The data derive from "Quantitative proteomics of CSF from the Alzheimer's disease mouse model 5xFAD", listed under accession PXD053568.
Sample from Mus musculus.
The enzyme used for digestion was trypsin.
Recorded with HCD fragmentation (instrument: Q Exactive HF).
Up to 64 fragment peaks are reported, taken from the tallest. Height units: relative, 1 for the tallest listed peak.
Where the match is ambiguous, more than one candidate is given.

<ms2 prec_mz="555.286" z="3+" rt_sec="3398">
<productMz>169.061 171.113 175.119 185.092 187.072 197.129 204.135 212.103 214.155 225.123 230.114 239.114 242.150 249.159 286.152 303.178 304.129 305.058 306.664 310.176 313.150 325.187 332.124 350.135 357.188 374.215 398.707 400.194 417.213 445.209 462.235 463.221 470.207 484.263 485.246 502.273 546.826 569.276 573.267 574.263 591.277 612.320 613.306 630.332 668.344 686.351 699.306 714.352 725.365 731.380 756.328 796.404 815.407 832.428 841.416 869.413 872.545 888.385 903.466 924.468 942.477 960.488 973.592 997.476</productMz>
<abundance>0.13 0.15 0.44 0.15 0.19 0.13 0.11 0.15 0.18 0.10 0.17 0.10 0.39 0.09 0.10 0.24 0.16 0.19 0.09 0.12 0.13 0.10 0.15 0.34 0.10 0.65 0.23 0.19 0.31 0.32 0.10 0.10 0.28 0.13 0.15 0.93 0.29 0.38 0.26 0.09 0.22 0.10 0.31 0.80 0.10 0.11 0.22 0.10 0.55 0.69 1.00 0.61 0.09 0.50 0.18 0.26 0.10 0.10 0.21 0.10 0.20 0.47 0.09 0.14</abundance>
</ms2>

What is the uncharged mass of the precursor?
Evaluating 3 × (m/z − 1.00728) gives 1662.836 Da.

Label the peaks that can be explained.
175.119 [y1 +R], 303.178 [y2 +Q], 374.215 [y3 +A], 502.273 [y4 +Q], 630.332 [y5 +Q], 731.380 [y6 +T], 903.466 [y8 +AT], 960.488 [y9 +G], 187.072 [b2 +EG], 350.135 [b3 +Y], 463.221 [b4 +L], 591.277 [b5 +Q], 832.428 [b8 +IGA], 286.152 [y2-17], 357.188 [y3-17], 484.263 [y4-18], 485.246 [y4-17], 613.306 [y5-17], 714.352 [y6-17], 942.477 [y9-18], 169.061 [b2-18], 332.124 [b3-18], 445.209 [b4-18], 573.267 [b5-18], 686.351 [b6-18], 171.113 [int. IG], 212.103 [int. TQ-18], 214.155 [int. LQ-28], 230.114 [int. TQ], 242.150 [int. LQ], 462.235 [int. GYLQ]

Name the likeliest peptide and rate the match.
EGYLQIGATTQQAQR
Posterior probability: 99%